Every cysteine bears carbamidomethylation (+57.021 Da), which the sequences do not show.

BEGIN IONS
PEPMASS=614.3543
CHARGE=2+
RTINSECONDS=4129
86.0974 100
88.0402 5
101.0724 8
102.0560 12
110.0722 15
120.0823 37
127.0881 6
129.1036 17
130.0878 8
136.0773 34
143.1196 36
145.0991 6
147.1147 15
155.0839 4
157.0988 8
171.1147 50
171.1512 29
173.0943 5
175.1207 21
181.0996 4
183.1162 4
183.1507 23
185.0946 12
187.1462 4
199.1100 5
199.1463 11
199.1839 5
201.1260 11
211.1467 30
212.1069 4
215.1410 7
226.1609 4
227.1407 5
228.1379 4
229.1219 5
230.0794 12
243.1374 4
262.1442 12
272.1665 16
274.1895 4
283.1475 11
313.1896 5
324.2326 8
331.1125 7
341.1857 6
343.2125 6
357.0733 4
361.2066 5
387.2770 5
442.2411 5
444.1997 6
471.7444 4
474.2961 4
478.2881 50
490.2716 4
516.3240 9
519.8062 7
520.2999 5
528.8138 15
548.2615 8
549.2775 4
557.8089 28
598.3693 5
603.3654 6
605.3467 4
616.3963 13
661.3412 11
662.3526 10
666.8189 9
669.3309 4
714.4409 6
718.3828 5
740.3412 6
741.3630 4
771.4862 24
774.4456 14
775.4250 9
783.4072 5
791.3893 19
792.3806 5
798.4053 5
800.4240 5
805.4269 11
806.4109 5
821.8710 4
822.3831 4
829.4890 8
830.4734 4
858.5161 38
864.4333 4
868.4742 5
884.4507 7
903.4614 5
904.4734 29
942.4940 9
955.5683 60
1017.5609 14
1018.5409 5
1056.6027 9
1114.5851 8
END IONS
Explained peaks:
y1	147.1147
y2	262.1442
y4	474.2961
y7	791.3893
y8	904.4734
y9	1017.5609
y10++	557.8089
b2	211.1467
b3	324.2326
y1-H2O	129.1036
y1-NH3	130.0878
a2	183.1507
p-H2O++	605.3467
Imm-L/I	86.0974
Imm-D	88.0402
Top candidate: IPLISDDIVDK, probability 0.99
Mods: none; Calculated mass: 1226.6758 Da; Error: +14.8 ppm; Matched intensity: 26%; Backbone bonds with an ion: 7 of 10; From protein: DNA-directed RNA polymerase II subunit RPB3 (POLR2C, P19387); Location: 71-81; Organism: Homo sapiens; Measured neutral mass: 1226.694 Da; Termini: one end was not made by the enzyme

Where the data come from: Organism of origin: Homo sapiens. Sample details: strain: HK-2; material: cells. The proteins underwent trypsin digestion. The spectra come from Q Exactive, and fragmentation was by HCD.